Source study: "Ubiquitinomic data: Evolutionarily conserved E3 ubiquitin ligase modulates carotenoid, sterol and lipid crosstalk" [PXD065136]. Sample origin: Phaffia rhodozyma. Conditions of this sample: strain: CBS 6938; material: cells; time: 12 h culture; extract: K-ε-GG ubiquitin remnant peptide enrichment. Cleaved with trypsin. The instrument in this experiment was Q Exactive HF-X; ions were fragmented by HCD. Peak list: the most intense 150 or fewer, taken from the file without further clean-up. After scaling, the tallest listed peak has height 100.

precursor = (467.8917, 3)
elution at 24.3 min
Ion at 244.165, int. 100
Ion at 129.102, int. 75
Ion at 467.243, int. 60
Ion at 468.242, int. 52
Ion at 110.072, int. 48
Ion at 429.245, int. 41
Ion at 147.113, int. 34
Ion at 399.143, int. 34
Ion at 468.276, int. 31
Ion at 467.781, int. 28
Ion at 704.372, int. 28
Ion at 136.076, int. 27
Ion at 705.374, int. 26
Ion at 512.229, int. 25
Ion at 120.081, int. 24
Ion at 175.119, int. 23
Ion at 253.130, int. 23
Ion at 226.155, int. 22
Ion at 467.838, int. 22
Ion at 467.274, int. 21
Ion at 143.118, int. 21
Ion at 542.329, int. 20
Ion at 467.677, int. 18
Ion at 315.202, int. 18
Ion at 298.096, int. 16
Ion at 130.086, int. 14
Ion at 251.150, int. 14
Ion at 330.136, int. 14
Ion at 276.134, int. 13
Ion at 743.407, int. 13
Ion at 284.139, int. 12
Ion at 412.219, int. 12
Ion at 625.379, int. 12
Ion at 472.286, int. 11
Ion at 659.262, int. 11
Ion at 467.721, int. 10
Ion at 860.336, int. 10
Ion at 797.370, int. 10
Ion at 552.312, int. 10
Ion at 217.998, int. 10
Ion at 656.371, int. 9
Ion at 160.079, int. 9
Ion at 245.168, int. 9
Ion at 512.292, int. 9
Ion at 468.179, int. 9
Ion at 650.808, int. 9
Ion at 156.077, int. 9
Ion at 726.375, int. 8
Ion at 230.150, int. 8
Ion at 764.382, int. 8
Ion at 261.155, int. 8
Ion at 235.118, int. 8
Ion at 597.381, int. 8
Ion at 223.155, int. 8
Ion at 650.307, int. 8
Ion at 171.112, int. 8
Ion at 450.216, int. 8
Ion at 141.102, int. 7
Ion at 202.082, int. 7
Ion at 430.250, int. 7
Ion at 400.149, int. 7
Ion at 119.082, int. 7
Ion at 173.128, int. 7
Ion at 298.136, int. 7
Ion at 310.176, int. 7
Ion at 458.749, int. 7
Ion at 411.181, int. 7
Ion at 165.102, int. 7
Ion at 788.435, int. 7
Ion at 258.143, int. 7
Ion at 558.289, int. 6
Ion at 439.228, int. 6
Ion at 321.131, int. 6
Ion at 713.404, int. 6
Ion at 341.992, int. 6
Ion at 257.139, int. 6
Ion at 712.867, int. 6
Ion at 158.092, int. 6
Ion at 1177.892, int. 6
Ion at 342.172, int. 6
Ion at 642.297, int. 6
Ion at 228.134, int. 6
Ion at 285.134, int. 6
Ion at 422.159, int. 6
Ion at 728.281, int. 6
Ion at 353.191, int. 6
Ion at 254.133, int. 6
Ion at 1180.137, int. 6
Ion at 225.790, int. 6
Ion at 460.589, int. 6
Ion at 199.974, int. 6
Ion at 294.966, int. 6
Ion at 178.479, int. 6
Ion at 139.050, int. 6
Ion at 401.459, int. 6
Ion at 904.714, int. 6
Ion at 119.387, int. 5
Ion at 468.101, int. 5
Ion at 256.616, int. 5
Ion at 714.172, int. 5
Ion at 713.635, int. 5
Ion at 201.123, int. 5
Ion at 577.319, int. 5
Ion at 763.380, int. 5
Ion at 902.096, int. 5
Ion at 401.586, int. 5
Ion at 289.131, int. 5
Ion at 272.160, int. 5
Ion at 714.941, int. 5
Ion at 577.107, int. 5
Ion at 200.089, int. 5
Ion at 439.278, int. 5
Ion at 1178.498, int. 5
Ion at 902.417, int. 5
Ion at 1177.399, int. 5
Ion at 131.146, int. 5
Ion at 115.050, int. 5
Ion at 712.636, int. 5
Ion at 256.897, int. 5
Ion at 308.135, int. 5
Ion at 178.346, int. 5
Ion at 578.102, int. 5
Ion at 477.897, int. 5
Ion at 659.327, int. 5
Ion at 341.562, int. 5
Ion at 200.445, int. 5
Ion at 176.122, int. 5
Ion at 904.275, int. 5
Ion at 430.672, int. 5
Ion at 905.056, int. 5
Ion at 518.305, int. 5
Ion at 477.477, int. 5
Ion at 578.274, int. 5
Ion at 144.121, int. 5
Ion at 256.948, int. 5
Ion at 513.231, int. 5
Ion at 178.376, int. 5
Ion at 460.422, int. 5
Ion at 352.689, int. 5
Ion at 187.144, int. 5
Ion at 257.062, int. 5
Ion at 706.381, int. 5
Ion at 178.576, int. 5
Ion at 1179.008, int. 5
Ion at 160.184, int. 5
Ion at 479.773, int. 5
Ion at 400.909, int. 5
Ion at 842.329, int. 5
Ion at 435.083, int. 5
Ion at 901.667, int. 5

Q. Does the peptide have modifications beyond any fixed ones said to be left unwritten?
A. Yes. On the peptide: carbamidomethylation on C2 and oxidation on M5.

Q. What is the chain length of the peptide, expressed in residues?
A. Residues: 12.

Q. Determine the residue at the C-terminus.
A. K, that is, lysine.

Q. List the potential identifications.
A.
1. TC[Carbamidomethyl]HLM[Oxidation]SNINAPK [99%]

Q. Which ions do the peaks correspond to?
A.
y1: 147.113
y2: 244.165
y3: 315.202
y4: 429.245
y5: 542.329
y6: 656.371
y7: 743.407
y11^2+: 650.808
b3: 399.143
b4: 512.229
b4^2+: 256.616
b5: 659.262
b5^2+: 330.136
b7: 860.336
b7^2+: 430.672
y1-H2O: 129.102
y1-NH3: 130.086
y2-H2O: 226.155
y4-NH3: 412.219
y7-NH3: 726.375
y11-NH3^2+: 642.297
b5-H2O^2+: 321.131
b6-H2O: 728.281
b7-H2O: 842.329
b7-NH3^2+: 422.159
int. C[Carbamidomethyl]HL: 411.181
imm(H): 110.072
y2 iso1: 245.168
b3 iso1: 400.149
y4 iso1: 430.250
b4 iso1: 513.231

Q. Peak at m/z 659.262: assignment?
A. Identity of m/z 659.262: b5 - the first 5 residues (TCHLM), charge 1+.

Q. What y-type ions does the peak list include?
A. y1, y2, y3, y4, y5, y6, y7 and y11.

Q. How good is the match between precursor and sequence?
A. From the calculated m/z, 467.8920, an error of -0.6 ppm follows.